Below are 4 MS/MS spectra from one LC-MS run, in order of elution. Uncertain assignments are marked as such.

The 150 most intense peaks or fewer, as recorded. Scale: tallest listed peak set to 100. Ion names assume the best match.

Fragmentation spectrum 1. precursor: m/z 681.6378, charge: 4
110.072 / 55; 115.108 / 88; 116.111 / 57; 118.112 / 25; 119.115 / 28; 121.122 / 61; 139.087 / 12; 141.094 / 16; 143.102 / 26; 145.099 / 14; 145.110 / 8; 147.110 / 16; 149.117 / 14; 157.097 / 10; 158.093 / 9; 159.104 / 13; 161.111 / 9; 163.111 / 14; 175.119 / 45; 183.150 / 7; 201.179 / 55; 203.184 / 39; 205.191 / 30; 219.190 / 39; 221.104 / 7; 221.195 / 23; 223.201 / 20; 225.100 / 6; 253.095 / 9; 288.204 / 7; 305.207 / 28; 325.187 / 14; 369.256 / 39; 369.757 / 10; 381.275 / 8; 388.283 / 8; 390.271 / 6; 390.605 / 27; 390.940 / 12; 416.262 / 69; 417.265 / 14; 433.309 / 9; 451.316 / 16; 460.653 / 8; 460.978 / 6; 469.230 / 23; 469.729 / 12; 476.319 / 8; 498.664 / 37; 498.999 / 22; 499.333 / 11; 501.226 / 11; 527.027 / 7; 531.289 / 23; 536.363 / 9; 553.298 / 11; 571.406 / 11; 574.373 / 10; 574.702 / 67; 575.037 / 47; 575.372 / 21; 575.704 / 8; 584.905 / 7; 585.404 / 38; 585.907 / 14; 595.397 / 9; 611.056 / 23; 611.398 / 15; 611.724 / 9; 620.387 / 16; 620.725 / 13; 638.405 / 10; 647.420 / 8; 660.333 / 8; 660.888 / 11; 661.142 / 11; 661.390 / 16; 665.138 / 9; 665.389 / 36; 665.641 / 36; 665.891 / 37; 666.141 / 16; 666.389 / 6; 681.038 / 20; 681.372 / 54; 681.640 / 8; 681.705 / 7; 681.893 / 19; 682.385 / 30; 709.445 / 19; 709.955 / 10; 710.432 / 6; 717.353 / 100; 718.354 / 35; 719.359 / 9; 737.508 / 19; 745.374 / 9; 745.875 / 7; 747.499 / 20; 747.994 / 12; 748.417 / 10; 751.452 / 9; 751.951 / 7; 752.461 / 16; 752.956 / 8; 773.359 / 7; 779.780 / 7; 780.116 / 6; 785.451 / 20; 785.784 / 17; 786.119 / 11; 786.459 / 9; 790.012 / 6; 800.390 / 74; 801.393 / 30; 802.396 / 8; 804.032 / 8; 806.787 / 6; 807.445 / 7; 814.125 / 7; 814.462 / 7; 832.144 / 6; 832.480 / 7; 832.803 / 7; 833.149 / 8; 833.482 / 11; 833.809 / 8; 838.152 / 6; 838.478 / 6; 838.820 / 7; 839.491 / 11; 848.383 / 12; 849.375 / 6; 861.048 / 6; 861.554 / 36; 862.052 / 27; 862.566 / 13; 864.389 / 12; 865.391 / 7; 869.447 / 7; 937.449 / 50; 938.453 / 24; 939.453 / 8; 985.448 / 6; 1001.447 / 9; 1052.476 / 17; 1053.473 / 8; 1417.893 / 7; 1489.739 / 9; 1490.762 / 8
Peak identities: 175.12 y1 +R, 288.20 y2 +L, 416.26 y3 +Q, 531.29 y4 +D, 660.33 y5 +E, 717.35 y6 +G, 864.39 y7 +M[Oxidation], 1001.45 y8 +H, 501.23 y8^2+, 737.51 b1 +[iTRAQ8plex]-K[iTRAQ8plex], 369.26 b1^2+, 585.40 b2^2+ +K[iTRAQ8plex], 390.61 b2^3+, 460.65 b4^3+ +PL, 747.50 b5^2+ +N, 498.66 b5^3+, 804.03 b6^2+ +I, 536.36 b6^3+, 861.55 b7^2+ +D, 574.70 b7^3+, 620.39 b8^3+ +H, 158.09 y1-NH3, 800.39 y7-CH4SO, 937.45 y8-CH4SO, 469.23 y8-CH4SO^2+, 1052.48 y9-CH4SO, 1489.74 y13-CH4SO, 665.39 p-CH4SO^4+, 325.19 int PLN, 553.30 int PLNID, 110.07 imm(H), 115.11 tag reporter, 116.11 tag reporter, 118.11 tag reporter, 119.12 tag reporter, 121.12 tag reporter, 369.76 b1^2+ isotope, 390.94 b2^3+ isotope, 417.27 y3 isotope, 469.73 y8-CH4SO^2+ isotope, 499.00 b5^3+ isotope, 499.33 b5^3+ 2nd isotope, 575.04 b7^3+ isotope, 575.37 b7^3+ 2nd isotope, 575.70 b7^3+ 3rd isotope, 585.91 b2^2+ isotope, 620.73 b8^3+ isotope, 665.64 p-CH4SO^4+ isotope, 665.89 p-CH4SO^4+ 2nd isotope, 666.14 p-CH4SO^4+ 3rd isotope, 718.35 y6 isotope, 719.36 y6 2nd isotope, 747.99 b5^2+ isotope, 801.39 y7-CH4SO isotope, 802.40 y7-CH4SO 2nd isotope, 862.05 b7^2+ isotope, 865.39 y7 isotope, 938.45 y8-CH4SO isotope, 939.45 y8-CH4SO 2nd isotope, 1053.47 y9-CH4SO isotope
Best candidate: [iTRAQ8plex]-K[iTRAQ8plex]K[iTRAQ8plex]PLNIDHM[Oxidation]GEDQLR picked at isotope +1
Confidence: 0.95
Other candidates: [iTRAQ8plex]-K[iTRAQ8plex]K[iTRAQ8plex]PLNIDH[Oxidation]MGEDQLR picked at isotope +1 0.05
The fragments leave the site open.
Monoisotopic mass: 2721.5364 Da
From protein: Troponin T, slow skeletal muscle (TNNT1, Q75ZZ6)

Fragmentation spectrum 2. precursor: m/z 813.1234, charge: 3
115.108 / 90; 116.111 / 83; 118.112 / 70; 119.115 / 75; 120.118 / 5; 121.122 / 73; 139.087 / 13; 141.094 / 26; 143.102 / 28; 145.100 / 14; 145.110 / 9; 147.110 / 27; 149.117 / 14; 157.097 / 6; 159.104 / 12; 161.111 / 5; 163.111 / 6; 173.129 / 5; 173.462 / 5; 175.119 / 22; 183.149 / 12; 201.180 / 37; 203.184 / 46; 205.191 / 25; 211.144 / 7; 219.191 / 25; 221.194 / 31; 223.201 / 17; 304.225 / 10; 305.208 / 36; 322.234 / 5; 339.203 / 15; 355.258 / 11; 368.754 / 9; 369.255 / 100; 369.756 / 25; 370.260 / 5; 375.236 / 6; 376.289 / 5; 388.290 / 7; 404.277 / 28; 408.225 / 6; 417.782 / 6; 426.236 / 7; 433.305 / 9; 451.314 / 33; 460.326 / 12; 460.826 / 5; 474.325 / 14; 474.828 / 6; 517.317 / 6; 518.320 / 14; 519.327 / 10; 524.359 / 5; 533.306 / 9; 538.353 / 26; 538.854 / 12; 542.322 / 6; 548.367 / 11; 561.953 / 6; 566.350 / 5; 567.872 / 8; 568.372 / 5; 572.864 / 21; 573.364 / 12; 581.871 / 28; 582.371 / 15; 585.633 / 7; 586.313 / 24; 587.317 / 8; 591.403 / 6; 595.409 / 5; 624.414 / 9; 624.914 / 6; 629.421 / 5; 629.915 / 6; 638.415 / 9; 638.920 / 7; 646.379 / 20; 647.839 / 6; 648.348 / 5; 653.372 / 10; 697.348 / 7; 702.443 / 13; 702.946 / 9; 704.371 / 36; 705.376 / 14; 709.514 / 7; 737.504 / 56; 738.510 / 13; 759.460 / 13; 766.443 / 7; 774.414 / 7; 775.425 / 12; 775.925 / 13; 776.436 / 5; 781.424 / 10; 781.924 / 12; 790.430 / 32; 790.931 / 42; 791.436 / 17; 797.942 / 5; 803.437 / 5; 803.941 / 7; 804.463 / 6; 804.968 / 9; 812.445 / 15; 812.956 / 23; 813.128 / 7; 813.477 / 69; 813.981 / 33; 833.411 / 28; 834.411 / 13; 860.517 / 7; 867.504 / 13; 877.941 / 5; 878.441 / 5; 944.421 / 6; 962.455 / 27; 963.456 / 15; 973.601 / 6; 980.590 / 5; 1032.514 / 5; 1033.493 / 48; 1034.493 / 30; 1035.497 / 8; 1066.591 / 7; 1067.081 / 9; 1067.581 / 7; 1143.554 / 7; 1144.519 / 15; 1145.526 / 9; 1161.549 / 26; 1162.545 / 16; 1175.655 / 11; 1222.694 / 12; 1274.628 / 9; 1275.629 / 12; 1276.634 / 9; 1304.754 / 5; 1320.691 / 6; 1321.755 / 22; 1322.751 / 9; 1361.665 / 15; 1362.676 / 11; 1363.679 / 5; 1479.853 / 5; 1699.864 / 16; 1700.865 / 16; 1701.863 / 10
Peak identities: 175.12 y1 +R, 375.24 y3 +SL, 533.31 y5 +SA, 704.37 y7 +GN, 833.41 y8 +E, 962.46 y9 +E, 1033.49 y10 +A, 1161.55 y11 +Q, 1274.63 y12 +L, 1361.67 y13 +S, 1699.86 y16 +PLQ, 737.50 b1 +[iTRAQ8plex]-K[iTRAQ8plex], 369.26 b1^2+, 417.78 b2^2+ +P, 474.33 b3^2+ +L, 538.35 b4^2+ +Q, 581.87 b5^2+ +S, 638.42 b6^2+ +L, 702.44 b7^2+ +Q, 1143.55 y11-H2O, 1144.52 y11-NH3, 572.86 b5-H2O^2+, 629.42 b6-H2O^2+, 1066.59 b15-NH3^2+, 709.51 a1, 339.20 int PLQ, 426.24 int PLQS, 115.11 tag reporter, 116.11 tag reporter, 118.11 tag reporter, 119.12 tag reporter, 120.12 tag reporter, 121.12 tag reporter, 369.76 b1^2+ isotope, 370.26 b1^2+ 2nd isotope, 474.83 b3^2+ isotope, 538.85 b4^2+ isotope, 573.36 b5-H2O^2+ isotope, 582.37 b5^2+ isotope, 638.92 b6^2+ isotope, 702.95 b7^2+ isotope, 705.38 y7 isotope, 738.51 b1 isotope, 834.41 y8 isotope, 963.46 y9 isotope, 1034.49 y10 isotope, 1035.50 y10 2nd isotope, 1145.53 y11-NH3 isotope, 1162.55 y11 isotope, 1275.63 y12 isotope, 1276.63 y12 2nd isotope, 1362.68 y13 isotope, 1363.68 y13 2nd isotope, 1700.87 y16 isotope, 1701.86 y16 2nd isotope
Best candidate: [iTRAQ8plex]-K[iTRAQ8plex]PLQSLQAEEGNSASLR picked at isotope +1
Confidence: 0.99
Monoisotopic mass: 2435.3594 Da

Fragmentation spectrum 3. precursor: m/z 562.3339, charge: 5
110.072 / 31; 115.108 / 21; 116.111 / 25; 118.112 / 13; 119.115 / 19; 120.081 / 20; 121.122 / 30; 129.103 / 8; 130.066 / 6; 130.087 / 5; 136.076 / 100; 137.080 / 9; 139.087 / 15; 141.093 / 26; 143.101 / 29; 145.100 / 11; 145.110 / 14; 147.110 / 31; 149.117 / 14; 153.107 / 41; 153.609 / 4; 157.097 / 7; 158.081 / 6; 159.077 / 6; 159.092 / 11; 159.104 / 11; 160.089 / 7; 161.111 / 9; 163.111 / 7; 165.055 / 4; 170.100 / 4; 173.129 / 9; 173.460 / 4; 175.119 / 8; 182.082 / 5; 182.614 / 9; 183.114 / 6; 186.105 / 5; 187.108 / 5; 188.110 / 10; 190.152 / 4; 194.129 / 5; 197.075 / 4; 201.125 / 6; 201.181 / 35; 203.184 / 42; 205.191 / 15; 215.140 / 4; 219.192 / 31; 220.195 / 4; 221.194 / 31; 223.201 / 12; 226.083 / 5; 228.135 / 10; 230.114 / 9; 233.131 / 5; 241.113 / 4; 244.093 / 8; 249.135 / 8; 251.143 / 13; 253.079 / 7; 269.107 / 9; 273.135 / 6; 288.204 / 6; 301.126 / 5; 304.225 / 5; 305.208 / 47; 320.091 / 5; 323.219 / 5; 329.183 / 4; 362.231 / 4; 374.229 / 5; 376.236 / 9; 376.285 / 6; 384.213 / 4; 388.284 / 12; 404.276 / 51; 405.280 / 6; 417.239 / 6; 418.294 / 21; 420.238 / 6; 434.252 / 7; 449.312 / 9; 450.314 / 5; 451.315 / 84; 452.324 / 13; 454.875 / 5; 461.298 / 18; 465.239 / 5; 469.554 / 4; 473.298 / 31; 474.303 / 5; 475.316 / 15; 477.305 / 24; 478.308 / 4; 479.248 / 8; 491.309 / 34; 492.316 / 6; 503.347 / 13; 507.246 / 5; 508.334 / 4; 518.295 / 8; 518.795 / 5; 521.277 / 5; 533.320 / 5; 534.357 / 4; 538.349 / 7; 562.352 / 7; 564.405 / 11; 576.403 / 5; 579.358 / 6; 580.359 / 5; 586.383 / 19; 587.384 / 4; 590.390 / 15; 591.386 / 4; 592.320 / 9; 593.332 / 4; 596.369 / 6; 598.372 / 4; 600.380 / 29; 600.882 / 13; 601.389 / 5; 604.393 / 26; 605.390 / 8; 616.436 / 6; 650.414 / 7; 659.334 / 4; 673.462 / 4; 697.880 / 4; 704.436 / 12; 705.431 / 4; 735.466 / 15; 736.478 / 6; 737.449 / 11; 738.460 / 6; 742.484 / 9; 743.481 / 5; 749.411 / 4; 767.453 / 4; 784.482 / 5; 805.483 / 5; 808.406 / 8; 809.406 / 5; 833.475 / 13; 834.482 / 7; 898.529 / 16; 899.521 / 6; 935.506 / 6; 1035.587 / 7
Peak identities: 451.32 y1 +K[iTRAQ8plex], 564.41 y2 +L, 735.47 y4 +GN, 898.53 y5 +Y, 1035.59 y6 +H, 518.30 y6^2+, 404.28 b1 +[iTRAQ8plex]-V, 491.31 b2 +S, 604.39 b3 +I, 767.45 b4 +Y, 600.38 b5^2+ +K[iTRAQ8plex], 473.30 b2-H2O, 586.38 b3-H2O, 376.29 a1, 576.40 a3, 228.14 int GAV, 230.11 int TGA, 329.18 int TGAV, 110.07 imm(H), 136.08 imm(Y), 115.11 tag reporter, 116.11 tag reporter, 118.11 tag reporter, 119.12 tag reporter, 121.12 tag reporter, 137.08 imm(Y) isotope, 405.28 b1 isotope, 474.30 b2-H2O isotope, 492.32 b2 isotope, 518.80 y6^2+ isotope, 587.38 b3-H2O isotope, 600.88 b5^2+ isotope, 601.39 b5^2+ 2nd isotope
Best candidate: [iTRAQ8plex]-VSIYK[iTRAQ8plex]LTGAVMHYGNLK[iTRAQ8plex] picked at isotope +1
Confidence: 0.99
Monoisotopic mass: 2805.6343 Da

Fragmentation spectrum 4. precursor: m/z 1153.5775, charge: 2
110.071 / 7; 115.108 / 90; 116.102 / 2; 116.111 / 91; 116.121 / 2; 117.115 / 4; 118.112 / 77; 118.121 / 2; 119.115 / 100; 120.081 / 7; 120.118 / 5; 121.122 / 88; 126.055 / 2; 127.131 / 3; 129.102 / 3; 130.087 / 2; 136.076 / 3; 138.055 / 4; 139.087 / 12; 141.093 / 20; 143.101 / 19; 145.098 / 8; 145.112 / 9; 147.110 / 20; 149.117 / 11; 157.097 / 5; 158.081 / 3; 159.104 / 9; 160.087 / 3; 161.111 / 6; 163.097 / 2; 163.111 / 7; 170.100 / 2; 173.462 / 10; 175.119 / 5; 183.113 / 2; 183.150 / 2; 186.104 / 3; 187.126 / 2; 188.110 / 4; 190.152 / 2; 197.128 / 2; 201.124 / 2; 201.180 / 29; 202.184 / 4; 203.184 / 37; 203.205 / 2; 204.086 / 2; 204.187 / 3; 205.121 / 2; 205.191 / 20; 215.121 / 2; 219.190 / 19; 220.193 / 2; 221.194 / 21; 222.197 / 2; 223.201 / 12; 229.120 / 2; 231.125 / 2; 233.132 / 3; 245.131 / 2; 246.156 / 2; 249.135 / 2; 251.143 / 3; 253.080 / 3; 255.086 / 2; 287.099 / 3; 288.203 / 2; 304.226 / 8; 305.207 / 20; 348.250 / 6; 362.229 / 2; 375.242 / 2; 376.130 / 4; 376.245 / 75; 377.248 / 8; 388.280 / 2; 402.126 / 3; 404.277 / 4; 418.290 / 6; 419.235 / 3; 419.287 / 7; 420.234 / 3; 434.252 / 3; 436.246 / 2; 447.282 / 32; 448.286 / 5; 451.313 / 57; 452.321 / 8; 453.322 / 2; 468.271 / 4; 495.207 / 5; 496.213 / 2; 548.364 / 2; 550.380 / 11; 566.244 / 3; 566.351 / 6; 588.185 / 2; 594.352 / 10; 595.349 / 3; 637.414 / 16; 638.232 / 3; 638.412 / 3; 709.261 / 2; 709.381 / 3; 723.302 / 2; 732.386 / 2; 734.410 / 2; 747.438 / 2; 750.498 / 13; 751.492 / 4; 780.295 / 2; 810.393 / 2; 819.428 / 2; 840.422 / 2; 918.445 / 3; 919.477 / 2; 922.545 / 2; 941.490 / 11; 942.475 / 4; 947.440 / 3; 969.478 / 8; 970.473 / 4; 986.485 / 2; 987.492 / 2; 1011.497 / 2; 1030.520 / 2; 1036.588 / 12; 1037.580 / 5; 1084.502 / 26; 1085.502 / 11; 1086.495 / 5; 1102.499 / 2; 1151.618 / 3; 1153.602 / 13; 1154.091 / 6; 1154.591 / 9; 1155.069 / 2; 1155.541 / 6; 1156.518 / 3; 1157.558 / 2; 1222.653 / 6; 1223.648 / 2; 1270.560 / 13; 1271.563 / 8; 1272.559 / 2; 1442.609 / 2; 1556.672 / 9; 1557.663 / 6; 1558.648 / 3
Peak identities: 451.31 y1 +K[iTRAQ8plex], 550.38 y2 +V, 637.41 y3 +S, 750.50 y4 +I, 922.55 y6 +GD, 1036.59 y8 +GG, 1151.62 y9 +D, 1222.65 y10 +A, 376.25 b1 +[iTRAQ8plex]-A, 447.28 b2 +A, 594.35 b3 +F, 709.38 b4 +D, 840.42 b5 +M, 1084.50 b7 +FD[Dehydrated], 1155.54 b8 +A, 1270.56 b9 +D, 1556.67 b13, 969.48 b6-H2O, 348.25 a1, 419.29 a2, 566.35 a3, 287.10 int DGGG, 376.13 int MFD[Dehydrated], 115.11 tag reporter, 116.10 tag reporter, 116.11 tag reporter, 116.12 tag reporter, 117.12 tag reporter, 118.11 tag reporter, 118.12 tag reporter, 119.12 tag reporter, 120.12 tag reporter, 121.12 tag reporter, 377.25 b1 isotope, 448.29 b2 isotope, 638.41 y3 isotope, 970.47 b6-H2O isotope, 1085.50 b7 isotope, 1223.65 y10 isotope, 1271.56 b9 isotope, 1272.56 b9 2nd isotope, 1557.66 b13 isotope
Best candidate: [iTRAQ8plex]-AAFDMFD[Dehydrated]ADGGGDISVK[iTRAQ8plex]
Confidence: 0.30
Other candidates: [iTRAQ8plex]-AAFD[Dehydrated]MFDADGGGDISVK[iTRAQ8plex] 0.20
The fragments leave the site open.

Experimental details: Sample source (organism): Sus scrofa domesticus. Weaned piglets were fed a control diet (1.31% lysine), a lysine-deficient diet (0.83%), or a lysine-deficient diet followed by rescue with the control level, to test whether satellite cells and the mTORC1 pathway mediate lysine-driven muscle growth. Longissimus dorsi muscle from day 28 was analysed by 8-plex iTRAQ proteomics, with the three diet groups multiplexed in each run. Sample conditions: run type: fraction series; strain: Duroc x Landrace x Large White crossbred; material: longissimus dorsi skeletal muscle; multiplexed diets: control (1.31% lysine), lysine deficiency (0.83% lysine), lysine rescue, pooled reference; fraction: 14. Enzyme used for proteolysis: trypsin. Spectra from Orbitrap Fusion, fragmentation method HCD.